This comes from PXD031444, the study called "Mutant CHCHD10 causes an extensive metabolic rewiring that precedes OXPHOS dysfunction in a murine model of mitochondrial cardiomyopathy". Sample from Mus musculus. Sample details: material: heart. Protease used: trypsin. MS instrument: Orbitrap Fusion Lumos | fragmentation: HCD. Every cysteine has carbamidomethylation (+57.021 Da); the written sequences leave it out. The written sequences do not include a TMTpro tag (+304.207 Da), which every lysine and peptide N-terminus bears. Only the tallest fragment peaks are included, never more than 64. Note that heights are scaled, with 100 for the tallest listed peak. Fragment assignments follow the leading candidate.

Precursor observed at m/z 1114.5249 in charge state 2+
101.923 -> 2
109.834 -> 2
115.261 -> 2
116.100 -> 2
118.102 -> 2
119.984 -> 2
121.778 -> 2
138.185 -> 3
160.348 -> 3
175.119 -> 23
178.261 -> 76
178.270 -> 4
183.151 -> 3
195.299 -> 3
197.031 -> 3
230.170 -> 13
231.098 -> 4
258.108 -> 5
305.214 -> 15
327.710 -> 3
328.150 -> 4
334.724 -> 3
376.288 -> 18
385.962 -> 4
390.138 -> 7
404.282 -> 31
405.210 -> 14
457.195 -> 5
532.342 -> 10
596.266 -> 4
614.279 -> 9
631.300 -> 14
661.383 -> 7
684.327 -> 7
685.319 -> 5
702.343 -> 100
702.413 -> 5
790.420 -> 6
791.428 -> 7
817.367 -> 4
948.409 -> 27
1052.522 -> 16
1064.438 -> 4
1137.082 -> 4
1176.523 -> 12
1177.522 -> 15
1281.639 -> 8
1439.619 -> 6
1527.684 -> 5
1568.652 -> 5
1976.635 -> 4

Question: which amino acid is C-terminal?
Arginine [R].

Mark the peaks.
175.12 [y(1)] | 405.21 [y(3)] | 631.30 [y(5)] | 702.34 [y(6)] | 817.37 [y(7)] | 948.41 [y(8)] | 1176.52 [y(10)] | 404.28 [b(1)] | 532.34 [b(2)] | 661.38 [b(3)] | 790.42 [b(4)] | 1052.52 [b(6)] | 614.28 [y(5)-NH3] | 684.33 [y(6)-H2O] | 685.32 [y(6)-NH3] | 376.29 [a(1)] | 231.10 [int. ET] | 258.11 [int. QE] | 328.15 [int. PET] | 457.20 [int. PETE] | 305.21 [cleaved tag] | 1177.52 [y(10) isotope]

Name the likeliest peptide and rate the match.
1. VQEEFDIDMDAPETER	very strong, 99%

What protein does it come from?
Calmodulin regulator protein PCP4 (Pcp4, P63054), residues 26 to 41 (shared; other genes: 1).

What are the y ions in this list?
y1, y3, y5, y6, y7, y8 and y10.

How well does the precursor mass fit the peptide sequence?
The calculated m/z equals 1114.5210; accordingly, the error equals +3.5 ppm.